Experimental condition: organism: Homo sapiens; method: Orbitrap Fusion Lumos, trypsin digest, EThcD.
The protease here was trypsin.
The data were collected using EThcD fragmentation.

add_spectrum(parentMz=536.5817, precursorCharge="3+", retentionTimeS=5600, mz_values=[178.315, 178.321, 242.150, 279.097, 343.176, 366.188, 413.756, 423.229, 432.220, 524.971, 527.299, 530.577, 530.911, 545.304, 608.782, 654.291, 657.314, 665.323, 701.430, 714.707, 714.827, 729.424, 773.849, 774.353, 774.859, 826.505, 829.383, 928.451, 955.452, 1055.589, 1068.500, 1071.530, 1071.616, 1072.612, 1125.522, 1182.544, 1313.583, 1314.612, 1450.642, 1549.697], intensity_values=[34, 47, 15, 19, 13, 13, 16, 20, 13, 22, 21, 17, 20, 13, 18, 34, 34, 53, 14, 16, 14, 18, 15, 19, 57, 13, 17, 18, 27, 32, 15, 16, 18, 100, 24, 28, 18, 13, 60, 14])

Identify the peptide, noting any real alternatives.
YDLMNDVLSGGMHR
Match probability: 0.99

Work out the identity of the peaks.
b2 = 279.10, precursor-H2O^3 = 530.58, precursor-NH3^3 = 530.91, y11^2 = 608.78, c5 = 654.29, z12^2 = 657.31, y12^2 = 665.32, z13^2 = 714.83, z9 = 955.45, c9 = 1068.50, c10 = 1125.52, c11 = 1182.54, c12 = 1313.58, c13 = 1450.64

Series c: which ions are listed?
c5, c9, c10, c11, c12 and c13.